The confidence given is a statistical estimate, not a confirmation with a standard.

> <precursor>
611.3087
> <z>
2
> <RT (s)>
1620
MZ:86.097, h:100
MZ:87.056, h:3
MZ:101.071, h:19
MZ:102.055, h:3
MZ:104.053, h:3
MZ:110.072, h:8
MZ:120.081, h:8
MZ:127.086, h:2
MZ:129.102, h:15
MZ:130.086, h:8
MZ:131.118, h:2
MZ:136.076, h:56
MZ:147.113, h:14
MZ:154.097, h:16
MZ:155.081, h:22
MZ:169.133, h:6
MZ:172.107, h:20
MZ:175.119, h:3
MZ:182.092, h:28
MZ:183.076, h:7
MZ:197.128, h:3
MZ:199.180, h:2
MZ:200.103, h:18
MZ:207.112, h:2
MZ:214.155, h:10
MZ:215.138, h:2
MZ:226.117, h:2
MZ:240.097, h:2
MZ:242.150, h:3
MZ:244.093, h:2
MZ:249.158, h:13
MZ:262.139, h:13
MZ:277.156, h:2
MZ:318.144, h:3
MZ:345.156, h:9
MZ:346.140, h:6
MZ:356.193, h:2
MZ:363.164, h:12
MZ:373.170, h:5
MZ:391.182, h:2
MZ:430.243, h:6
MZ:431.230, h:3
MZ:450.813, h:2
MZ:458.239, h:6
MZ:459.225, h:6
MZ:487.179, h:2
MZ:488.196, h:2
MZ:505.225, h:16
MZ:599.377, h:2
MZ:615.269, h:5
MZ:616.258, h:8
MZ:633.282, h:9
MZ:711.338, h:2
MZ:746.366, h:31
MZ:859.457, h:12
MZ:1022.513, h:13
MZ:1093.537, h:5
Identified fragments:
147.113	y1 +K
262.139	y2 +D
391.182	y3 +E
505.225	y4 +N
633.282	y5 +Q
746.366	y6 +L
859.457	y7 +I
1022.513	y8 +Y
200.103	b2 +QA
363.164	b3 +Y
129.102	y1-H2O
130.086	y1-NH3
373.170	y3-H2O
488.196	y4-NH3
615.269	y5-H2O
616.258	y5-NH3
182.092	b2-H2O
183.076	b2-NH3
345.156	b3-H2O
346.140	b3-NH3
458.239	b4-H2O
459.225	b4-NH3
101.071	a1
172.107	a2
214.155	LQ-CO internal
242.150	LQ internal
244.093	NE internal
249.158	YI-CO internal
277.156	YI internal
356.193	LQN internal
487.179	QNED internal
86.097	imm L/I
87.056	imm N
102.055	imm E
136.076	imm Y
Leading candidate: QAYILQNEDK - 0.99
Elemental formula: C53H84N14O19; Theoretical neutral mass: 1220.6037 Da; Error: -0.7 ppm; Share of listed intensity explained: 82%; Bond coverage: 8 of 9; Order not shown by the fragments: Q1-A2

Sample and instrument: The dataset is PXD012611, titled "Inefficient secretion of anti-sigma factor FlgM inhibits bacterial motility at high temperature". The biological source of the sample is Escherichia coli. Experimental condition: run type: fraction series; material: cells; pool: peptides of all growth temperatures (37°C and 42°C); extract: high pH reversed-phase peptide fraction. The digesting enzyme was trypsin. Mass spectrometer: Q Exactive.